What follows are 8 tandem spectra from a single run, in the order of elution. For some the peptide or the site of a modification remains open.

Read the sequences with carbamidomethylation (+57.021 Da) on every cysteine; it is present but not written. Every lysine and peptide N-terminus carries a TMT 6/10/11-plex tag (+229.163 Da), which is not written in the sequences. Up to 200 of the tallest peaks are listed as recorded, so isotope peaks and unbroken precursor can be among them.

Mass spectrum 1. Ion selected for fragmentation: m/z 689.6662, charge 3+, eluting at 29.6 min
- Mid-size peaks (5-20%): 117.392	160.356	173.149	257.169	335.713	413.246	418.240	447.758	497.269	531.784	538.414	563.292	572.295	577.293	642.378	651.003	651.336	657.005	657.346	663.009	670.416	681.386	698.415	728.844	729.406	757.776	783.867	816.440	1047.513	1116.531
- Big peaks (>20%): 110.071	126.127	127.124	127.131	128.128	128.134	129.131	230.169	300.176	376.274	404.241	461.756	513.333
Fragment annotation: y1+ +K = 376.27, y2+ +H = 513.33, y2++ = 257.17, y3+ +E = 642.38, y4+ +S = 729.41, y5+ +S = 816.44, y7+ +AC = 1047.51, y8-H2O+ = 1116.53, b4-H3PO4++ = 300.18, b5-H3PO4+ = 698.42, b6-H3PO4++ = 418.24, b7-H3PO4++ = 461.76, b8-H3PO4++ = 497.27, b9-H3PO4++ = 577.29, b12-H3PO4++ = 728.84, prec-H3PO4+++ = 657.01, imm(H) = 110.07, cleaved tag = 230.17, reporter ion = 126.13, reporter ion = 127.12, reporter ion = 127.13, reporter ion = 128.13, reporter ion = 128.13, reporter ion = 129.13
Proposed peptide: SRGS[+79.9663]VHSACSSEHK
Probability: 55%
Runners-up: S[+79.9663]RGSVHSACSSEHK 45%
Localization is not certain.
Taxon: Homo sapiens

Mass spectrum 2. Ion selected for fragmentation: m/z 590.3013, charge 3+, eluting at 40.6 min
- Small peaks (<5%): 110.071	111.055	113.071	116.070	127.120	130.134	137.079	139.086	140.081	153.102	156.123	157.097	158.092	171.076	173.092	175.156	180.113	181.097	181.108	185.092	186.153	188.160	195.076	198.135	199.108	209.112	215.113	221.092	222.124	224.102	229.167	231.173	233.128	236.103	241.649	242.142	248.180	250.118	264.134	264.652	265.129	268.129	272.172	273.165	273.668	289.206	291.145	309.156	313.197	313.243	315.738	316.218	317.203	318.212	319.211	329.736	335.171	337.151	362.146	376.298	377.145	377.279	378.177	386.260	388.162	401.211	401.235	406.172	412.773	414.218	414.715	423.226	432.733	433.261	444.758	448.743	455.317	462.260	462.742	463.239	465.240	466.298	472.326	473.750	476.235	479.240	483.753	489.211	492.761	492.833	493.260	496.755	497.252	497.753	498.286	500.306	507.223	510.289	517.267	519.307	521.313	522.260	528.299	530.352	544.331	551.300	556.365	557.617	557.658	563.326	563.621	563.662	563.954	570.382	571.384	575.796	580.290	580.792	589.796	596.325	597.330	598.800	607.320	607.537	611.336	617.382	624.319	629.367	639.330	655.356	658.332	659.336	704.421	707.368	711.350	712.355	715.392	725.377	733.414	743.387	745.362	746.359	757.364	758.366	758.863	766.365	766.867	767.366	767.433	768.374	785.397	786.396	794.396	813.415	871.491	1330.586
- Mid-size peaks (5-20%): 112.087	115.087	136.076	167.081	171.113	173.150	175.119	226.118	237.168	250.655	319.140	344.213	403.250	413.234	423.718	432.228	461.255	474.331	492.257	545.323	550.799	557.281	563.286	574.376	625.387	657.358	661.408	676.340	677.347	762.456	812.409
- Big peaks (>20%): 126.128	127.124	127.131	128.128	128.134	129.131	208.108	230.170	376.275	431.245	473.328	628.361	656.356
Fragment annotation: y1+ +K = 376.28, y2+ +P = 473.33, y2++ = 237.17, y3+ +T = 574.38, y4+ +S = 661.41, y5+ +T = 762.46, b1+ +N = 344.21, b2+ +S = 431.25, b3+ +P = 528.30, b4+ +Q = 656.36, b5+ +S = 743.39, y2-H2O+ = 455.32, y3-H2O+ = 556.37, b2-H2O+ = 413.23, b2-NH3+ = 414.22, b3-H2O+ = 510.29, b4-NH3+ = 639.33, b5-H2O+ = 725.38, b6-H3PO4+ = 812.41, a1+ = 316.22, a2+ = 403.25, a3+ = 500.31, a4+ = 628.36, a5+ = 715.39, internal SP-CO = 157.10, internal SP-H2O = 167.08, internal PT-CO = 171.11, internal PT-H2O = 181.10, internal SP = 185.09, internal PT = 199.11, internal PQ = 226.12, cleaved tag = 230.17, reporter ion = 126.13, reporter ion = 127.12, reporter ion = 127.12, reporter ion = 127.13, reporter ion = 128.13, reporter ion = 128.13, reporter ion = 129.13, reporter ion = 130.13, cleaved tag isotope = 231.17, y1+ isotope = 377.28, y2+ isotope = 474.33, a4+ isotope = 629.37, b4+ isotope = 657.36, b6-H3PO4+ isotope = 813.42
Proposed peptide: NSPQSS[+79.9663]PTSTPK
Probability: 98%
Modified residues: phosphorylation on S6; Matched intensity: 63%; Taxon: Homo sapiens

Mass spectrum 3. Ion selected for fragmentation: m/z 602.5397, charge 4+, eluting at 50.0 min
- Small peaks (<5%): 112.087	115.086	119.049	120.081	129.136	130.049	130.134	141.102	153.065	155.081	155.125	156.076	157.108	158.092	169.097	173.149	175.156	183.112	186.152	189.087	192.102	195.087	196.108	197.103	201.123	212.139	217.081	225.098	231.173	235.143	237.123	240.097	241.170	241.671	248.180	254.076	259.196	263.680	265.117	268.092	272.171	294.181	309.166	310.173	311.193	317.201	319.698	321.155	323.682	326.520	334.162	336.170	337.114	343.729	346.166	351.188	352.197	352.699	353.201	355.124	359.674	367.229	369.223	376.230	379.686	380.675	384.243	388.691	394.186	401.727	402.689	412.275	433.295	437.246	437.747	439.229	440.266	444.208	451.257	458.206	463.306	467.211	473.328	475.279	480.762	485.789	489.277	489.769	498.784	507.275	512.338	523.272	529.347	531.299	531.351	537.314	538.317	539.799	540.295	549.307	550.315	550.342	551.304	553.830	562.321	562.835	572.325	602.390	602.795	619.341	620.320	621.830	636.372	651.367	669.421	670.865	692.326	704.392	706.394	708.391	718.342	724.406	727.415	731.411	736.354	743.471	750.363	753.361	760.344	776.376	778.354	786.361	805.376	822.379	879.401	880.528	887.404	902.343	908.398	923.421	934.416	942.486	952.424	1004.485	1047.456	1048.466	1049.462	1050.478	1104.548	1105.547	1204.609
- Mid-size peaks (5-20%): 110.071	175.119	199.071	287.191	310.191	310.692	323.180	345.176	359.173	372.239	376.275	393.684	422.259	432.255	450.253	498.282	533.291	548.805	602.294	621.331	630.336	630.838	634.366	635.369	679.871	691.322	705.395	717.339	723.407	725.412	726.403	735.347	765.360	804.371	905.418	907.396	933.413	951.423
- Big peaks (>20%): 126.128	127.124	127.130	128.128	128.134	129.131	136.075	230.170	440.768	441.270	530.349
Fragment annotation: y1+ +K = 376.28, y2+ +G = 433.30, y3+ +P = 530.35, y4++ +R = 343.73, y5+ +G = 743.47, y5++ = 372.24, y6+ +H = 880.53, y6++ = 440.77, y6+++ = 294.18, y7++ +D = 498.28, y8++ +T = 548.81, y9++ +Y = 630.34, y10++ +V = 679.87, b1+ +G = 287.19, b2+ +Y = 450.25, b3+ +T = 551.30, y3-H2O+ = 512.34, y4-NH3+ = 669.42, y6-NH3++ = 432.26, y7-H2O++ = 489.28, y7-NH3++ = 489.77, y8-H2O++ = 539.80, y9-H2O++ = 621.33, y10-H2O++ = 670.87, b3-H2O+ = 533.29, b4-H3PO4+ = 620.32, b5-H3PO4+ = 735.35, b6-H3PO4+ = 822.38, b6-H2O+ = 902.34, b7-H3PO4+ = 951.42, a1+ = 259.20, a2+ = 422.26, internal PG = 155.08, internal SE-CO = 189.09, internal HG = 195.09, internal SE-H2O = 199.07, internal SE = 217.08, internal YT-CO = 237.12, internal YT = 265.12, internal HGR = 351.19, imm(H) = 110.07, imm(R-NH3) = 112.09, imm(Y) = 136.08, cleaved tag = 230.17, reporter ion = 126.13, reporter ion = 127.12, reporter ion = 127.13, reporter ion = 128.13, reporter ion = 128.13, reporter ion = 129.13, reporter ion = 129.14, reporter ion = 130.13, cleaved tag isotope = 231.17, y6++ isotope = 441.27, b2+ isotope = 451.26, y7++ isotope = 498.78, y3+ isotope = 531.35, y8-H2O++ isotope = 540.30, y8++ isotope = 549.31, y9-H2O++ isotope = 621.83, y9++ isotope = 630.84, b5-H3PO4+ isotope = 736.35, b7-H3PO4+ isotope = 952.42
Proposed peptide: GYTS[+79.9663]DSEVYTDHGRPGK
Probability: 70%
Runners-up: GYT[+79.9663]SDSEVYTDHGRPGK 20%; GYTSDS[+79.9663]EVYTDHGRPGK 10%
Localization is not certain.
Taxon: Homo sapiens

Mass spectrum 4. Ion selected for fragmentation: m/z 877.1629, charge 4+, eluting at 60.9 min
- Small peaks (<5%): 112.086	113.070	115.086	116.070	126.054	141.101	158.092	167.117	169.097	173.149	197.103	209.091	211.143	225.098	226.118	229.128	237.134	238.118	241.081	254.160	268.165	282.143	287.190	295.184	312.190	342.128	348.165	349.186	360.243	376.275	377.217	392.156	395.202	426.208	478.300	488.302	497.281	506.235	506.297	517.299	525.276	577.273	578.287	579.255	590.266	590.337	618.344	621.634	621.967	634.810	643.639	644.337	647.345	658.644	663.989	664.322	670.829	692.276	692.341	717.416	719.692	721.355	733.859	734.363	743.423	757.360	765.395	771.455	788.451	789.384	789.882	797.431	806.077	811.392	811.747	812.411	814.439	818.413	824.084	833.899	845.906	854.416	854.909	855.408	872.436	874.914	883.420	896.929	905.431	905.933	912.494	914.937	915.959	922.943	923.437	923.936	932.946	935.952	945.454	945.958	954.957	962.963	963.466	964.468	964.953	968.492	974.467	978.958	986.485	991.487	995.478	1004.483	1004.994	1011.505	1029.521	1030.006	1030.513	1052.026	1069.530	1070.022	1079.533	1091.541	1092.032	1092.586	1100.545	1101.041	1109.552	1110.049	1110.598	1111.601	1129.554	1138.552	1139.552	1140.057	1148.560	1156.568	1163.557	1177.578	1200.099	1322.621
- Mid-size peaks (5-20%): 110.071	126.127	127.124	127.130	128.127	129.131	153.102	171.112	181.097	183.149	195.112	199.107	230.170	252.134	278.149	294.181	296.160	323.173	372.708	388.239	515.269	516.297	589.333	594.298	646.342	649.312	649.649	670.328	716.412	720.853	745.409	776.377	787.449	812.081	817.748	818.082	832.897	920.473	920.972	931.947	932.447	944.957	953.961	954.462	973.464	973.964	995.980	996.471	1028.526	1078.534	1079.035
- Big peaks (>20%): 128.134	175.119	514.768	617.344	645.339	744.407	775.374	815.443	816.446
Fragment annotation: y1+ +R = 175.12, y5+ = 579.26, y7+ +PV = 775.37, y9+ +PR = 1028.53, y9++ = 514.77, b1+ +G = 287.19, b2+ +T = 388.24, b3+ +Q = 516.30, b4+ +E = 645.34, b5+ +V = 744.41, b6+ +A = 815.44, b7+ +P = 912.49, b9+ +PT = 1110.60, y1-NH3+ = 158.09, y7-H2O+ = 757.36, y9-NH3+ = 1011.51, y13-H3PO4++ = 692.34, y15-H3PO4++ = 811.39, y17-H3PO4++ = 905.43, b6-H2O+ = 797.43, b9-H2O+ = 1092.59, b16-NH3++ = 953.96, b17-NH3++ = 1004.48, a2+ = 360.24, a3+ = 488.30, a4+ = 617.34, a5+ = 716.41, a6+ = 787.45, internal AP-CO = 141.10, internal PP-CO = 167.12, internal AP = 169.10, internal VA = 171.11, internal PT-H2O = 181.10, internal PL-CO = 183.15, internal PP = 195.11, internal SH-CO = 197.10, internal PT = 199.11, internal PL = 211.14, internal SH = 225.10, internal PR = 254.16, internal VAP = 268.17, internal PPT-H2O = 278.15, internal TPL-H2O = 294.18, internal PPT = 296.16, internal TPL = 312.19, internal PLT[+79.9663] = 392.16, internal PPTPL = 506.30, imm(H) = 110.07, imm(R-NH3) = 112.09, cleaved tag = 230.17, reporter ion = 126.13, reporter ion = 127.12, reporter ion = 127.13, reporter ion = 128.13, reporter ion = 128.13, reporter ion = 129.13, internal TPL-H2O isotope = 295.18, y9++ isotope = 515.27, b3+ isotope = 517.30, a4+ isotope = 618.34, b4+ isotope = 646.34, b4+ 2nd isotope = 647.35, a5+ isotope = 717.42, b5+ isotope = 745.41, y7+ isotope = 776.38, a6+ isotope = 788.45, b6+ isotope = 816.45, y17-H3PO4++ isotope = 905.93, b16-NH3++ isotope = 954.46, b16-NH3++ 2nd isotope = 954.96, y9+ isotope = 1029.52, b9+ isotope = 1111.60
Proposed peptide: GTQEVAPPTPLT[+79.9663]PTSHTANTS[+79.9663]PRPVSGMER
Probability: 40%
Runners-up: GTQEVAPPT[+79.9663]PLTPTSHTANTS[+79.9663]PRPVSGMER 10%; GTQEVAPPTPLT[+79.9663]PTS[+79.9663]HTANTSPRPVSGMER 10%; GTQEVAPPTPLT[+79.9663]PT[+79.9663]SHTANTSPRPVSGMER 5%
Localization is not certain.

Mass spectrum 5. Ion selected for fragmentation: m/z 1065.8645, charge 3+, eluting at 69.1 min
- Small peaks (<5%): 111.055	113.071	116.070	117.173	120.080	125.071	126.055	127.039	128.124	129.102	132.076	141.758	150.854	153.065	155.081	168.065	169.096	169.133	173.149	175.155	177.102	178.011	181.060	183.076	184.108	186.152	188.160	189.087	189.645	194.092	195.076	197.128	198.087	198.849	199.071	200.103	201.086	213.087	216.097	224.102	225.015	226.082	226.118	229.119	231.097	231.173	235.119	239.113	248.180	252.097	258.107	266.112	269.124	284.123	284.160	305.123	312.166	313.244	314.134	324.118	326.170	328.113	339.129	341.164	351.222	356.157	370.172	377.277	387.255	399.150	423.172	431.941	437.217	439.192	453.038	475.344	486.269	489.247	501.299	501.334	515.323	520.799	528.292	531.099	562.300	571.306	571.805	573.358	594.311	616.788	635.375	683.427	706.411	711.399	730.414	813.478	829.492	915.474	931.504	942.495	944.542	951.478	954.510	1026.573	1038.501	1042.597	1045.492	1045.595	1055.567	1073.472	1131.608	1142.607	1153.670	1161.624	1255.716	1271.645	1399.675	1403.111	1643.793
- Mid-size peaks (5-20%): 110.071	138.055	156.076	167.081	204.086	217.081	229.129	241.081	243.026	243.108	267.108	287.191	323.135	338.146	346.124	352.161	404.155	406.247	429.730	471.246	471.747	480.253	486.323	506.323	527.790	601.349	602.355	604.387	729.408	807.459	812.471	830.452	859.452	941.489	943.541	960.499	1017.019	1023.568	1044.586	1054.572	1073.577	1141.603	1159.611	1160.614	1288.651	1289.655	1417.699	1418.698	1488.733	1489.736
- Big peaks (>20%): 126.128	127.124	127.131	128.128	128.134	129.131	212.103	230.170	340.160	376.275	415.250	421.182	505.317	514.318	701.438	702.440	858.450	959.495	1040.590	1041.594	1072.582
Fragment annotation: y1+ +K = 376.28, y2+ +E = 505.32, y3+ +V = 604.39, y4+ +P = 701.44, y4++ = 351.22, y5+ +Q = 829.49, y6+ +N = 943.54, y7+ +P = 1040.59, y7++ = 520.80, y8+ +L = 1153.67, b1+ +G = 287.19, b2+ +Q = 415.25, b3+ +V = 514.32, b4+ +S = 601.35, b5+ +Q = 729.41, b6+ +E = 858.45, b7+ +T = 959.50, b8+ +L = 1072.58, b9+ +S = 1159.61, b10+ +E = 1288.65, b11+ +E = 1417.70, b12+ +A = 1488.73, y4-H2O+ = 683.43, y5-NH3+ = 812.47, y5-H2O++ = 406.25, y7-NH3+ = 1023.57, b5-H2O+ = 711.40, b7-H2O+ = 941.49, b8-H2O+ = 1054.57, b9-H2O+ = 1141.60, b11-H2O+ = 1399.68, a2+ = 387.26, a3+ = 486.32, a4+ = 573.36, a6+ = 830.45, a7+ = 931.50, a8+ = 1044.59, internal PV-CO = 169.13, internal EA-H2O = 183.08, internal PN-CO = 184.11, internal SE-CO = 189.09, internal PV = 197.13, internal SQ-H2O = 198.09, internal SE-H2O = 199.07, internal QA = 200.10, internal EA = 201.09, internal PN = 212.10, internal ET-H2O = 213.09, internal SQ = 216.10, internal SE = 217.08, internal QP = 226.12, internal VE = 229.12, internal ET = 231.10, internal NQ = 243.11, internal QE = 258.11, internal PVE = 326.17, internal SEE-H2O = 328.11, internal PNQ = 340.16, internal SEE = 346.12, internal PNQP = 437.22, cleaved tag = 230.17, reporter ion = 126.13, reporter ion = 127.12, reporter ion = 127.13, reporter ion = 128.12, reporter ion = 128.13, reporter ion = 128.13, reporter ion = 129.13, cleaved tag isotope = 231.17, internal PNQ isotope = 341.16, y1+ isotope = 377.28, y2+ isotope = 506.32, b3+ isotope = 515.32, b4+ isotope = 602.36, y4+ isotope = 702.44, b5+ isotope = 730.41, y5-NH3+ isotope = 813.48, b6+ isotope = 859.45, b7-H2O+ isotope = 942.50, y6+ isotope = 944.54, b7+ isotope = 960.50, y7+ isotope = 1041.59, y7+ 2nd isotope = 1042.60, a8+ isotope = 1045.60, b8-H2O+ isotope = 1055.57, b8+ isotope = 1073.58, b9-H2O+ isotope = 1142.61, b9+ isotope = 1160.61, b9+ 2nd isotope = 1161.62, b10+ isotope = 1289.66, b11+ isotope = 1418.70, b12+ isotope = 1489.74
Proposed peptide: GQVSQETLSEEASS[+79.9663]QATLPNQPVEK
Probability: 40%
Runners-up: GQVSQETLSEEAS[+79.9663]SQATLPNQPVEK 30%; GQVSQETLSEEASSQAT[+79.9663]LPNQPVEK 25%
Localization is not certain.
Taxon: Homo sapiens

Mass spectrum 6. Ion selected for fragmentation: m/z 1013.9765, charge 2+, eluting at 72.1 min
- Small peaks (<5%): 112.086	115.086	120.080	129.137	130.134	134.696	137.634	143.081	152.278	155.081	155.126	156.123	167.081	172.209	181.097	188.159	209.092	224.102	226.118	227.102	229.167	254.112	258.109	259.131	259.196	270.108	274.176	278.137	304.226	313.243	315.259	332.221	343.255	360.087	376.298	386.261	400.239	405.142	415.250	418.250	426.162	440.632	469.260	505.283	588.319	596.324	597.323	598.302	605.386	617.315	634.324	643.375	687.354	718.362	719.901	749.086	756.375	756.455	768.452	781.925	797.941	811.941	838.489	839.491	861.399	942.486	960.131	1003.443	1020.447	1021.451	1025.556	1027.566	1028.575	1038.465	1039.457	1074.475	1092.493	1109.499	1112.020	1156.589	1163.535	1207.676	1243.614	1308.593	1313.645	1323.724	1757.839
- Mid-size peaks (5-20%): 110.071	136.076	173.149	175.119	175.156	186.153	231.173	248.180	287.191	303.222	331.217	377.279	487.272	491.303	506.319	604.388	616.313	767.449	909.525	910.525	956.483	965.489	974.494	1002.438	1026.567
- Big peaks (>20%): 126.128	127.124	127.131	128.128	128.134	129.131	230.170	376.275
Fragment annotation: y1+ +K = 376.28, y2+ +D = 491.30, y3+ +L = 604.39, y4+ +Y = 767.45, y5+ +A = 838.49, y6+ +A = 909.53, b1+ +T = 331.22, b2+ +S = 418.25, b3+ +S = 505.28, b4+ +E = 634.32, y12-H3PO4++ = 756.38, b2-H2O+ = 400.24, b3-H2O+ = 487.27, b4-H2O+ = 616.31, b5-H2O+ = 687.35, b8-H3PO4+ = 1020.45, a1+ = 303.22, internal DAA = 258.11, imm(Y) = 136.08, cleaved tag = 230.17, reporter ion = 126.13, reporter ion = 127.12, reporter ion = 127.13, reporter ion = 128.13, reporter ion = 128.13, reporter ion = 129.13, reporter ion = 129.14, reporter ion = 130.13, cleaved tag isotope = 231.17, a1+ isotope = 304.23, b1+ isotope = 332.22, y1+ isotope = 377.28, y3+ isotope = 605.39, b4-H2O+ isotope = 617.32, y4+ isotope = 768.45, y5+ isotope = 839.49, b8-H3PO4+ isotope = 1021.45
Proposed peptide: TSSEAS[+79.9663]MDAAYLDK
Probability: 90%
Runners-up: TSS[+79.9663]EASMDAAYLDK 5%
Localization is not certain.
Modified residues: phosphorylation on S6; Matched intensity: 74%; Taxon: Homo sapiens

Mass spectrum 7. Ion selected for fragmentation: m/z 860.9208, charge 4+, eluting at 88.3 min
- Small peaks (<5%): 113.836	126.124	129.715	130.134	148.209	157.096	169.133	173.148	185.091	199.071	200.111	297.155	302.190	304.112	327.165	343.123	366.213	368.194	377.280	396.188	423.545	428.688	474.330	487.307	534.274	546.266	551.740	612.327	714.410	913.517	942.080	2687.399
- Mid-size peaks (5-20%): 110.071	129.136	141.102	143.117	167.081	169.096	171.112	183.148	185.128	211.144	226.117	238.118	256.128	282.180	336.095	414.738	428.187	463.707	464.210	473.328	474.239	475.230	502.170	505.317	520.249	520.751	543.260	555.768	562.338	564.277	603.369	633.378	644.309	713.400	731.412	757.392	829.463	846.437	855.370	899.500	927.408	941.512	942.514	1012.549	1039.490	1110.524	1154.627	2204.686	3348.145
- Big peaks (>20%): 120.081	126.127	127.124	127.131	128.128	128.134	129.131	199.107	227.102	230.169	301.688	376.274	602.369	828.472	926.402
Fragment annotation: y1+ +K = 376.27, y2+ +E = 505.32, y3+ +P = 602.37, y3++ = 301.69, y4+ +E = 731.41, y4++ = 366.21, y5+ +P = 828.47, y5++ = 414.74, y6+ +A = 899.50, y9+ +PSA = 1154.63, b2+ +ED = 474.24, b5+ +S[+79.9663]TL = 855.37, b6+ +A = 926.40, b7+ +L = 1039.49, b8+ +A = 1110.52, y2-H2O+ = 487.31, y4-H2O+ = 713.40, y10-H3PO4++ = 612.33, b3-H3PO4+ = 543.26, b4-H3PO4+ = 644.31, b5-H3PO4+ = 757.39, b7-H3PO4+ = 941.51, b8-H3PO4+ = 1012.55, internal PA-CO = 141.10, internal AV-CO = 143.12, internal VG = 157.10, internal SP-H2O = 167.08, internal PA = 169.10, internal AV = 171.11, internal PL-CO = 183.15, internal SP = 185.09, internal LA = 185.13, internal TP = 199.11, internal PL = 211.14, internal PE = 227.10, internal PSA-H2O = 238.12, internal PSA = 256.13, internal PLA = 282.18, internal SES = 304.11, internal PSAA = 327.17, internal PAS[+79.9663] = 336.10, cleaved tag = 230.17, reporter ion = 126.12, reporter ion = 126.13, reporter ion = 127.12, reporter ion = 127.13, reporter ion = 128.13, reporter ion = 128.13, reporter ion = 129.13, reporter ion = 129.14, reporter ion = 130.13, internal TP isotope = 200.11, y3++ isotope = 302.19, y1+ isotope = 377.28, y3+ isotope = 603.37, y4-H2O+ isotope = 714.41, b6+ isotope = 927.41, b7-H3PO4+ isotope = 942.51
Proposed peptide: EDS[+79.9663]TLALAVGSESPLATPAS[+79.9663]PSAAPEPEK
Probability: 55%
Runners-up: EDST[+79.9663]LALAVGSESPLATPAS[+79.9663]PSAAPEPEK 15%; EDS[+79.9663]TLALAVGSES[+79.9663]PLATPASPSAAPEPEK 10%; EDS[+79.9663]TLALAVGSESPLAT[+79.9663]PASPSAAPEPEK 5%
Localization is not certain.
Taxon: Homo sapiens

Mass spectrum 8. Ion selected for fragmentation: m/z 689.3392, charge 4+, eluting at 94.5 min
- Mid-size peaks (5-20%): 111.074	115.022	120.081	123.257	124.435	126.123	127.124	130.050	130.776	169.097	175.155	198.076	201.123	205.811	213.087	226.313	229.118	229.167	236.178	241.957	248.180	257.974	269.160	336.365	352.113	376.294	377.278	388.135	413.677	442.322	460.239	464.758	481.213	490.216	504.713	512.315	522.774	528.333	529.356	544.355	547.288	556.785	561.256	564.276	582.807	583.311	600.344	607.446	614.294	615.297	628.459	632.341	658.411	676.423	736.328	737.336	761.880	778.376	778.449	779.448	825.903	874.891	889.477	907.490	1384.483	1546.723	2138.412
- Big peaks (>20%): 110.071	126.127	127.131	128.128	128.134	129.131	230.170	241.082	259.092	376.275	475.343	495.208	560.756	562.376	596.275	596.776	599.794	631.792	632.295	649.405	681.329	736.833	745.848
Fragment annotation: y1+ +K = 376.28, y2+ +V = 475.34, y3+ +S = 562.38, y4+ +S = 649.41, y5+ +E = 778.45, y6+ +E = 907.49, b7++ = 560.76, b8++ +A = 596.28, b9++ +A = 631.79, b10++ +V = 681.33, b11++ +E = 745.85, b13++ +EE = 874.89, y6-H2O+ = 889.48, b3-H2O+ = 512.32, b5-H2O++ = 413.68, b6-H2O++ = 495.21, b8-H3PO4++ = 547.29, b9-H3PO4++ = 582.81, b10-H3PO4++ = 632.34, b13-H3PO4++ = 825.90, internal VE-CO = 201.12, internal VE = 229.12, internal EE-H2O = 241.08, internal EE = 259.09, internal EEE = 388.14, cleaved tag = 230.17, reporter ion = 126.12, reporter ion = 126.13, reporter ion = 127.12, reporter ion = 127.13, reporter ion = 128.13, reporter ion = 128.13, reporter ion = 129.13, y1+ isotope = 377.28, b7++ isotope = 561.26, b9-H3PO4++ isotope = 583.31, b8++ isotope = 596.78, b9++ isotope = 632.30, y5+ isotope = 779.45
Proposed peptide: RGSM[+15.9949]S[+79.9663]YLAAVEEEVEESSVK
Probability: 70%
Runners-up: RGS[+79.9663]M[+15.9949]SYLAAVEEEVEESSVK 30%
Localization is not certain.
Taxon: Homo sapiens

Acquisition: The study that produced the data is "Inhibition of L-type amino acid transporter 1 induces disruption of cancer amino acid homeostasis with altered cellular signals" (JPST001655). The biological source of the sample is Homo sapiens. Experimental condition: material: biliary tract cancer cells; strain: KKU-100; time: 15 min; extract: Fe(III)-IMAC phosphopeptide enrichment. Proteins were proteolysed with trypsin. The mass spectrometer was Q Exactive.